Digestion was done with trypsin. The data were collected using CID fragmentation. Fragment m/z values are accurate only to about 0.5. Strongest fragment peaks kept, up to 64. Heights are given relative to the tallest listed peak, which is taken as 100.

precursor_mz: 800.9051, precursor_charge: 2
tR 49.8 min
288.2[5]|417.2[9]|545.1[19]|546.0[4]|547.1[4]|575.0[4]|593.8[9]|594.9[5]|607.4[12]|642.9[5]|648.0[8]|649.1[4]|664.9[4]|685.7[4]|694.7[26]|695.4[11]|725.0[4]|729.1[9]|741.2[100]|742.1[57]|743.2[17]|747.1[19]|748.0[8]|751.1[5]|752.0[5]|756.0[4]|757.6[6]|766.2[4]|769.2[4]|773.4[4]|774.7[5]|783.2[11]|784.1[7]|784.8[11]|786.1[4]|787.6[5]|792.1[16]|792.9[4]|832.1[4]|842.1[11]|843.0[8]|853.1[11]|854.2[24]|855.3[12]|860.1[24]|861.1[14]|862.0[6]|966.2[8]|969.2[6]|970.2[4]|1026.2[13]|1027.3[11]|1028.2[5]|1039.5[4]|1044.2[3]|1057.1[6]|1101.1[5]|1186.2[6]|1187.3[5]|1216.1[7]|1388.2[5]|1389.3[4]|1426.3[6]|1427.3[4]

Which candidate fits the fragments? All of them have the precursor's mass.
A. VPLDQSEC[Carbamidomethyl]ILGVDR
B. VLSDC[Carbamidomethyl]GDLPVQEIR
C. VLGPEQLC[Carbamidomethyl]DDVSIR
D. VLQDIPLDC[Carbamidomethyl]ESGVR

VLSDC[Carbamidomethyl]GDLPVQEIR, candidate B. Matched fragment ions of the b and y series: 5 for A, 16 for B, 5 for C and 5 for D.

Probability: 99%
Fragment annotation:
- 741.2: y6
- 742.1: y6+i
- 694.7: y12(2+)
- 860.1: b8
- 854.2: y7
- 545.1: y4
- 747.1: b7
- 861.1: b8+i
- 1026.2: y9
- 855.3: y7+i
- 842.1: b8-H2O
- 729.1: b7-H2O
- 593.8: y10(2+)
- 417.2: y3
- 748.0: b7+i
- 843.0: b8-H2O+i
- 969.2: y8
- 1426.3: b13
- 1186.2: y10
- 751.1: y13(2+)
- 1187.3: y10+i
- 1427.3: b13+i
- 546.0: y4+i
- 575.0: b5
- 970.2: y8+i